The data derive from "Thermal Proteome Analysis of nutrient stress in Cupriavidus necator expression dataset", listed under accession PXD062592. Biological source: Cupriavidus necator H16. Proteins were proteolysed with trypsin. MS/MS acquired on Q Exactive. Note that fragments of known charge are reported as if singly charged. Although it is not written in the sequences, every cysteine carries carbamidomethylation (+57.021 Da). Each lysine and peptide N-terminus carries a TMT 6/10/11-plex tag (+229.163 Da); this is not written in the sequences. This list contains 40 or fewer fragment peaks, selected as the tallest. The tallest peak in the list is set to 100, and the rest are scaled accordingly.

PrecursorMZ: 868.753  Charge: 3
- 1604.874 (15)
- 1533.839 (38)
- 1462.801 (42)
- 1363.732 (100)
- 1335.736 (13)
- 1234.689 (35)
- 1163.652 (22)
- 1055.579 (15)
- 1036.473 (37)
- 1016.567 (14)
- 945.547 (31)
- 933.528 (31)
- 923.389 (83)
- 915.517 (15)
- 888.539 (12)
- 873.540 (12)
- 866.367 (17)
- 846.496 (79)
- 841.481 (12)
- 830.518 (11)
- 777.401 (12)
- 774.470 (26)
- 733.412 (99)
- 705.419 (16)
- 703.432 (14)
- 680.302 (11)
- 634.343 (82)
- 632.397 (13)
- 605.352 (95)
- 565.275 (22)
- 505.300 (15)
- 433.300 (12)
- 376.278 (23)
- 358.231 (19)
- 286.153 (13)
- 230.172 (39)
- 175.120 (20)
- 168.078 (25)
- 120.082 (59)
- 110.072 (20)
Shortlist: {"QFEVLSTNGDTFLGGEDFDQR": "99%"}
PTMs: only the fixed ones; Explained intensity: 53%; Backbone bonds with an ion: 12 of 20; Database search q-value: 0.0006; From protein: Chaperone protein DnaK (dnaK, Q0K757); Protein positions: 216-236; Measured neutral mass: 2603.237 Da; Residues whose order the peaks leave open: T7-F12, G15-E16, F18-Q20
Peak annotations:
F immonium 120.082
y1 175.120
tag ion 230.172
y2-NH3 286.153
b1 358.231
b2 505.300
y4 565.275
b3 634.343
y5 680.302
a4 705.419
b4 733.412
b5 846.496
y7 866.367
b6-H2O 915.517
y8 923.389
b6 933.528
b7-H2O 1016.567
y9 1036.473